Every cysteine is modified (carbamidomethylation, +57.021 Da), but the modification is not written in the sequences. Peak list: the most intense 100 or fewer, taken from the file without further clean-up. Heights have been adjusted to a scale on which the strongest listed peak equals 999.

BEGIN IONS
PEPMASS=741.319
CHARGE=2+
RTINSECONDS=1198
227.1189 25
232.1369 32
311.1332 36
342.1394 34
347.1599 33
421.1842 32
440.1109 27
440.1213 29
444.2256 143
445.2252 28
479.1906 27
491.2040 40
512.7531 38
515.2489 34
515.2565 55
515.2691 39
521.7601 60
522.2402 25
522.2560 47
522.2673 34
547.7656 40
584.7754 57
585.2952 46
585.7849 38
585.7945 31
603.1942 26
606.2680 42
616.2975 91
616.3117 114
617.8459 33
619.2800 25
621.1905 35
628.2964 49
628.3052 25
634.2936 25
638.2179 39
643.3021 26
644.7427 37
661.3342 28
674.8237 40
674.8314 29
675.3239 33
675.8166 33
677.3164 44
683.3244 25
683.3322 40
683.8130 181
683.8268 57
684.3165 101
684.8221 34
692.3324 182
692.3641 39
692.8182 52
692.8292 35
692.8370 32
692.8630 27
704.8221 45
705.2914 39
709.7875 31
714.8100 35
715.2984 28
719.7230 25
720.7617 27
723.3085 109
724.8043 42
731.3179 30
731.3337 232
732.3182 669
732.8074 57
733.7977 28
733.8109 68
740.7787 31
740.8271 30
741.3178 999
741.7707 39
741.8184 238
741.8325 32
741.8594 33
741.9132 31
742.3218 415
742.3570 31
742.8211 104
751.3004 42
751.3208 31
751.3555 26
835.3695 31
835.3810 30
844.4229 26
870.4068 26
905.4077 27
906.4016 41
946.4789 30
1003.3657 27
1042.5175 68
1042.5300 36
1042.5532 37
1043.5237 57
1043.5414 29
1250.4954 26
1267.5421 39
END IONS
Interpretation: AKS(ph)VGEAEDGPEGR, probability 90%
Molecular formula: C56H93N18O27P | Theoretical neutral mass: 1480.6195 Da | Intensity explained: 37% | Backbone bonds with an ion: 3 of 13 | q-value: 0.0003 | From protein: Isoform 6 of X-linked retinitis pigmentosa GTPase regulator (RPGR, Q92834-6) | Measured neutral mass: 1480.623 Da | Order not fixed by the main ion series: A1-A7, E8-D9, G10-E12, G13-R14
Interpreted peaks: precursor^2 = 741.3178; precursor-H2O^2 = 732.3182; precursor^2 13C = 741.8184; precursor-H3PO4^2 = 692.3324; b7 = 723.3085; precursor-NH3^2 = 732.8074; y5 = 515.2565; b7-H2O = 705.2914; precursor-H3PO4^2 13C = 692.8292; y2 = 232.1369; b12 = 1250.4954

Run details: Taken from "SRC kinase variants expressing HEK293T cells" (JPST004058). Sample origin: Homo sapiens. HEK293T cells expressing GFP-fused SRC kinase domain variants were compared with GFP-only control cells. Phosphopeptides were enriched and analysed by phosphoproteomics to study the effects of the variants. Peptides were generated by digestion with trypsin.